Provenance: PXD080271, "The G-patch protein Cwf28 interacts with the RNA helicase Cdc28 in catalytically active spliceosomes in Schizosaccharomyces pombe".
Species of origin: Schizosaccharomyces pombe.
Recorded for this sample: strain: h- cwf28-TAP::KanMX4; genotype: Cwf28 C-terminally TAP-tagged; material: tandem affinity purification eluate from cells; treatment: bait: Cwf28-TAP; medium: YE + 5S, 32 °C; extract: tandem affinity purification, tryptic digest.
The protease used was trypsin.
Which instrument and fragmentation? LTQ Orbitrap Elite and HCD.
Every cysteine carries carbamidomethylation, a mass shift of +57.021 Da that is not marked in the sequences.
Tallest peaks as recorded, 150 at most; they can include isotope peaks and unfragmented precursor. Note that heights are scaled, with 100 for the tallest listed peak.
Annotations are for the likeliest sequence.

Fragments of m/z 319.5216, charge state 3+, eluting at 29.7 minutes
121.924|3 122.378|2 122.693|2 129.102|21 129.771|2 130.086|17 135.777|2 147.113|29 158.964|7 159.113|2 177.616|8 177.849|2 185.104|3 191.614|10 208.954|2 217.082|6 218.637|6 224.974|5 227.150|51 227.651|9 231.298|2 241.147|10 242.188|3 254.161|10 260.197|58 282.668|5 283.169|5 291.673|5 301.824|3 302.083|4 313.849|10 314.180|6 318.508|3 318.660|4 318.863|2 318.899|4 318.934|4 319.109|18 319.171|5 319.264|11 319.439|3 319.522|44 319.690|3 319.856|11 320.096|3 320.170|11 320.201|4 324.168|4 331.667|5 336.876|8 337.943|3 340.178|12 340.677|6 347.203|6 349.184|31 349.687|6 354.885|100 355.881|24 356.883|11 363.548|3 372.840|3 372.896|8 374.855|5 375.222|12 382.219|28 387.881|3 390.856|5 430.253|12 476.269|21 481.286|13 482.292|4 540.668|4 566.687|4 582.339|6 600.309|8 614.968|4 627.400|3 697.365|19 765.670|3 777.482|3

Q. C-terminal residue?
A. K = lysine.

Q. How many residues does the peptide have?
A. Its length is 8 residues.

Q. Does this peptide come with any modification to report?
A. No, nothing to report.

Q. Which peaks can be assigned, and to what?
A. 147.11: y(1); 260.20: y(2); 375.22: y(3); 476.27: y(4); 430.25: y(7)++; 254.16: b(2); 382.22: b(3); 191.61: b(3)++; 481.29: b(4); 241.15: b(4)++; 582.34: b(5); 291.67: b(5)++; 697.37: b(6); 349.18: b(6)++; 129.10: y(1)-H2O; 130.09: y(1)-NH3; 242.19: y(2)-H2O; 282.67: b(5)-H2O++; 340.18: b(6)-H2O++; 313.85: parent-NH3+++; 319.52: parent+++; 217.08: internal-TD; 314.18: parent-NH3+++ isotope; 319.86: parent+++ isotope; 340.68: b(6)-H2O++ isotope; 349.69: b(6)++ isotope; 482.29: b(4) isotope

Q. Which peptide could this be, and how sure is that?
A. PRQVTDIK [0.99]